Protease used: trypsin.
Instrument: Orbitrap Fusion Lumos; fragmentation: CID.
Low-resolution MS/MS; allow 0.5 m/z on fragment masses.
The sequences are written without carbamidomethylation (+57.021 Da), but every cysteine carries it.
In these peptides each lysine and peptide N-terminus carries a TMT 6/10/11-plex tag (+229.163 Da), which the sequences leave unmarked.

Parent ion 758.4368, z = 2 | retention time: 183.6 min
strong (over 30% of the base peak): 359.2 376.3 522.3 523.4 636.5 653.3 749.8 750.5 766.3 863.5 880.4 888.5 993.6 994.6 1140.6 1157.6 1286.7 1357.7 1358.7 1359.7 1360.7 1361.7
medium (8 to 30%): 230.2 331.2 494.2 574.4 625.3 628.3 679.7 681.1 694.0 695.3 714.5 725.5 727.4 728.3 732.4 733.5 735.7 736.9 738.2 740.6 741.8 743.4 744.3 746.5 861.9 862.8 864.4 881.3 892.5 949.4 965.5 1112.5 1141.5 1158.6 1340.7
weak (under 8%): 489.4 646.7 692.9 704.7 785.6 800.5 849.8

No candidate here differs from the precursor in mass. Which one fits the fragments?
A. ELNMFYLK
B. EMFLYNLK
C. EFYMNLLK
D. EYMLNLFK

Option: D; peptide: EYMLNLFK. For the b and y ions, the match counts are 7 for A, 7 for B, 6 for C and 14 for D.

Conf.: firm
What each peak is:
m/z 331.2: a1
m/z 359.2: b1
m/z 376.3: y1
m/z 494.2: a2
m/z 522.3: b2
m/z 523.4: y2
m/z 625.3: a3
m/z 636.5: y3
m/z 653.3: b3
m/z 732.4: y4-18
m/z 749.8: precursor-18^2+
m/z 750.5: y4
m/z 766.3: b4
m/z 863.5: y5
m/z 864.4: y5 M+1
m/z 880.4: b5
m/z 881.3: b5 M+1
m/z 965.5: a6
m/z 993.6: b6
m/z 994.6: y6
m/z 1140.6: b7
m/z 1141.5: b7 M+1
m/z 1157.6: y7
m/z 1158.6: y7 M+1